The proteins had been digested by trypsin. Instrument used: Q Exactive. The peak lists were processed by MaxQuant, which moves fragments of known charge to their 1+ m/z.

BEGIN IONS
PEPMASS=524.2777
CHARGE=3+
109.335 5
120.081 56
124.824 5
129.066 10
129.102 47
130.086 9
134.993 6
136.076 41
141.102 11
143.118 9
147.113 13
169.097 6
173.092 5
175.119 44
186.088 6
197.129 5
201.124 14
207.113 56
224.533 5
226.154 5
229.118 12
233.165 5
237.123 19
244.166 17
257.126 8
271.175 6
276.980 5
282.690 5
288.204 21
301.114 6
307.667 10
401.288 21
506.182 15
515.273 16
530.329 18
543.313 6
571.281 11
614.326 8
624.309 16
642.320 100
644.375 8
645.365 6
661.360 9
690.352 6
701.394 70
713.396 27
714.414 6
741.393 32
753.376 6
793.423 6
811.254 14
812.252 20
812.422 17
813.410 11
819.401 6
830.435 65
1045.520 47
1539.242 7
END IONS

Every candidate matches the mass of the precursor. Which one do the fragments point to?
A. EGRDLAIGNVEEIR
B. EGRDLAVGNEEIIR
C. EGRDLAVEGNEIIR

C, that is, EGRDLAVEGNEIIR. Matched ions (b and y): 6 for A, 8 for B and 10 for C.

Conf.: very strong
Peak annotations:
175.12,y1+
288.20,y2+
401.29,y3+
530.33,y4+
644.38,y5+
701.39,y6+
830.44,y7+
571.28,b5+
642.32,b6+
741.39,b7+
271.18,y2-NH3+
812.42,y7-H2O+
813.41,y7-NH3+
624.31,b6-H2O+
690.35,b13-NH3++
614.33,a6+
713.40,a7+
201.12,internal DL-CO
229.12,internal DL
301.11,internal EGN